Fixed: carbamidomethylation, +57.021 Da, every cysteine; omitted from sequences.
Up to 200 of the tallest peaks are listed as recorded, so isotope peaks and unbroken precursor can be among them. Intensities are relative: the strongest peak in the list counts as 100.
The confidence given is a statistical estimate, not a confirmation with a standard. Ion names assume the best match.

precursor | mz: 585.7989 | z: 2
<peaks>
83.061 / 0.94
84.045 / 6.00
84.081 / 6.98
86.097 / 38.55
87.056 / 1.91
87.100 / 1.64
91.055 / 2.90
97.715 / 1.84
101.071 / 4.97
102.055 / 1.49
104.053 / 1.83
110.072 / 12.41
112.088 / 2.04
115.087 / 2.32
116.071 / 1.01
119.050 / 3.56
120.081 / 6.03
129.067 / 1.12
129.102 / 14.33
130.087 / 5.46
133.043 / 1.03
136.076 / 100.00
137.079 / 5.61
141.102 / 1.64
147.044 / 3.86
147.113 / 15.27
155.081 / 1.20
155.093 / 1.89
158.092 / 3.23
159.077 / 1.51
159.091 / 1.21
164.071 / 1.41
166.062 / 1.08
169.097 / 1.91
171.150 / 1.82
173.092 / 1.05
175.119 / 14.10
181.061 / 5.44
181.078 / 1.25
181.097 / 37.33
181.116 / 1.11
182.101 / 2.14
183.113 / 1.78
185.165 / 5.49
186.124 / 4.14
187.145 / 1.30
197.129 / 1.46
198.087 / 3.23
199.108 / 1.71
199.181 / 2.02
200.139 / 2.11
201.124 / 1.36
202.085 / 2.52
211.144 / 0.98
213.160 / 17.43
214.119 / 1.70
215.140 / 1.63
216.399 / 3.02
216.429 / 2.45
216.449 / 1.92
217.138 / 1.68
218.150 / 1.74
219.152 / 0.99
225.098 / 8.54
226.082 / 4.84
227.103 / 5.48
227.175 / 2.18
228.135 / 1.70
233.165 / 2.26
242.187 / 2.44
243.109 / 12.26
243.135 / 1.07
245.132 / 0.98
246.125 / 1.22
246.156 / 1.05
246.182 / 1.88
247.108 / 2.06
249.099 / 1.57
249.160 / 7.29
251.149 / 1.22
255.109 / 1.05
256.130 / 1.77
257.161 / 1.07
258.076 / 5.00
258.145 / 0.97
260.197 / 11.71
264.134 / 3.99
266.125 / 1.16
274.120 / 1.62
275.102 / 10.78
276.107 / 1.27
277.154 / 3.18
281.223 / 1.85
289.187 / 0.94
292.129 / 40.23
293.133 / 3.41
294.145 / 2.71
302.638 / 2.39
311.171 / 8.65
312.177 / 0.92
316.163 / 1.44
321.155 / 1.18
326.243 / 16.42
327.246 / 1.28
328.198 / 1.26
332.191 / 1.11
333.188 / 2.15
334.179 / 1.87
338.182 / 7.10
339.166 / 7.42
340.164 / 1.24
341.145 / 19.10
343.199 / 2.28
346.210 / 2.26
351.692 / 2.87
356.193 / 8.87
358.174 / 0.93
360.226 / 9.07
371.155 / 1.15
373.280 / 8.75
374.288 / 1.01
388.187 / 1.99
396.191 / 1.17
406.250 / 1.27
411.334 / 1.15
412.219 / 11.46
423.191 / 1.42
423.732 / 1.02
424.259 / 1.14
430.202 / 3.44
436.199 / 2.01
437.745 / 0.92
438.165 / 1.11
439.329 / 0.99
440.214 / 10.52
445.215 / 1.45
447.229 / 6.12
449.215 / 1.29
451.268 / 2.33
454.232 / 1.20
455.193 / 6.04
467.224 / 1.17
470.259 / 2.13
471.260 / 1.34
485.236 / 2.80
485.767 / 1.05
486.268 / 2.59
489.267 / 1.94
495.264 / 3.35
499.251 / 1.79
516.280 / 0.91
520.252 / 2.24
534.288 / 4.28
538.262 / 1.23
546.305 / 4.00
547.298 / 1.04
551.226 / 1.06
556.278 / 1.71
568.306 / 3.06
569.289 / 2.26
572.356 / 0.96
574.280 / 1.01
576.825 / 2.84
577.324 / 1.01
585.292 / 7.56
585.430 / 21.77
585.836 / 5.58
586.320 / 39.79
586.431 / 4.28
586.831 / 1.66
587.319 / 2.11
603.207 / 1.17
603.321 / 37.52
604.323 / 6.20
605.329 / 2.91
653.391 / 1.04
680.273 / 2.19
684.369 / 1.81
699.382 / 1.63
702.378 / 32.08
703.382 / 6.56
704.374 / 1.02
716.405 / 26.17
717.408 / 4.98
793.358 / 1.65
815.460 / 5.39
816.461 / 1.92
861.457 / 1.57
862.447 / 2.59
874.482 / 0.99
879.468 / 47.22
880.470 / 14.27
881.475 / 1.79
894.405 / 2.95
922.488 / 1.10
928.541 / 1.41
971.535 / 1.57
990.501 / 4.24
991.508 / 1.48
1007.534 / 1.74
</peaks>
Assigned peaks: y1 = 175.119, y2 = 246.156, y3 = 333.188, y4 = 447.229, y5 = 546.305, y6 = 603.321, y7 = 716.405, y8 = 879.468, y9 = 1007.534, b2 = 292.129, b3 = 455.193, y1-NH3 = 158.092, y3-NH3 = 316.163, y4-NH3 = 430.202, y7-NH3 = 699.382, y8-H2O = 861.457, y8-NH3 = 862.447, y9-NH3 = 990.501, y9-H2O++ = 495.264, b2-H2O = 274.120, b2-NH3 = 275.102, b3-NH3 = 438.165, a2 = 264.134, internal SA = 159.077, internal VN-CO = 186.124, internal VN = 214.119, internal YL-CO = 249.160, internal YL = 277.154, internal YLG = 334.179, internal GVNS = 358.174, imm(Q-NH3) = 84.045, imm(L/I) = 86.097, imm(N) = 87.056, imm(Q) = 101.071, imm(R-NH3) = 112.088, imm(Y) = 136.076, imm(L/I) isotope = 87.100, imm(Y) isotope = 137.079, b2-NH3 isotope = 276.107, b2 isotope = 293.133, y6 isotope = 604.323, y6 2nd isotope = 605.329, y7 isotope = 717.408, y8 isotope = 880.470, y8 2nd isotope = 881.475, y9-NH3 isotope = 991.508
Proposed peptide: YQYLGVNSAR
Assignment confidence: very high
Molecular formula: C52H79N15O16
Monoisotopic mass: 1169.5829 Da
Error: +0.3 ppm
Backbone bonds with an ion: 9 of 9
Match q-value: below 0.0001
Protein match: Serine/threonine-protein phosphatase (EmuJ_000522800, A0A068Y706)
Protein positions: 305-314
Observed mass: 1169.583 Da

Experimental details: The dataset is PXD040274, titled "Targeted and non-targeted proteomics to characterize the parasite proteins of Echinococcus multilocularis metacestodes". Sampled organism(s): Echinococcus multilocularis. Experimental condition: material: metacestode vesicle tissue; method: nanoLC C18, Q Exactive, data-dependent label-free. Digest: trypsin. The technique used to fragment the peptides was HCD.